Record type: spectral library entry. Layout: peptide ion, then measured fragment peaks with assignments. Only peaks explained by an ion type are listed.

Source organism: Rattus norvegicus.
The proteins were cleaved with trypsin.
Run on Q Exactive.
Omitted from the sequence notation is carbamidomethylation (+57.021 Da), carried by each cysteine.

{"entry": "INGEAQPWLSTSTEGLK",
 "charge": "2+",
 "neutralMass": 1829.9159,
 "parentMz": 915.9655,
 "peak_mz": [147.113, 159.092, 172.071, 183.112, 200.103, 201.123, 228.134, 258.109, 284.139, 285.155, 297.158, 301.114, 317.220, 329.146, 372.150, 396.186, 397.172, 414.196, 467.230, 468.208, 596.274, 634.340, 735.385, 822.424, 935.505, 1096.530, 1121.598, 1197.597, 1200.610, 1218.633, 1329.673],
 "abundance": [0.07, 0.04, 0.06, 0.05, 0.10, 0.05, 0.09, 0.04, 0.09, 0.09, 0.05, 0.11, 0.04, 0.11, 0.09, 0.06, 0.11, 0.05, 0.04, 0.06, 0.06, 0.05, 0.04, 0.24, 0.11, 0.04, 0.04, 0.07, 0.06, 1.00, 0.11],
 "annotation": ["y1+", "imm. W", "int NG", "int LS-H2O", "int AQ", "int LS", "b2+", "int GEA", "int PW", "b3+", "int AQP", "int NGE", "y3+", "int EAQ", "int NGEA", "b4-H2O+", "b4-NH3+", "b4+", "b5-H2O+", "b5-NH3+", "b6-NH3+", "y6+", "y7+", "y8+", "y9+", "b10+", "y10+", "b11+", "y11-H2O+", "y11+", "y12-NH3+"]}
Assignment confidence: 99%

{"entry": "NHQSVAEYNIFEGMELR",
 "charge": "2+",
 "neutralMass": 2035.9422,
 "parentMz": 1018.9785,
 "peak_mz": [175.119, 216.098, 224.114, 235.082, 252.109, 266.124, 288.203, 362.157, 363.141, 380.168, 449.188, 450.177, 467.201, 548.263, 566.275, 605.305, 637.309, 734.358, 881.418, 1108.543, 1271.605, 1400.650, 1471.686, 1657.785, 1785.844],
 "abundance": [0.16, 0.03, 0.07, 0.54, 1.00, 0.07, 0.12, 0.06, 0.19, 0.24, 0.08, 0.09, 0.06, 0.06, 0.06, 0.22, 0.10, 0.04, 0.19, 0.15, 0.36, 0.23, 0.70, 0.74, 0.43],
 "annotation": ["y1+", "int QS", "a2+", "b2-NH3+", "b2+", "int HQ", "y2+", "b3-H2O+", "b3-NH3+", "b3+", "b4-H2O+", "b4-NH3+", "b4+", "b5-H2O+", "b5+", "y5+", "b6+", "y6+", "y7+", "y9+", "y10+", "y11+", "y12+", "y14+", "y15+"]}
Assignment confidence: 99%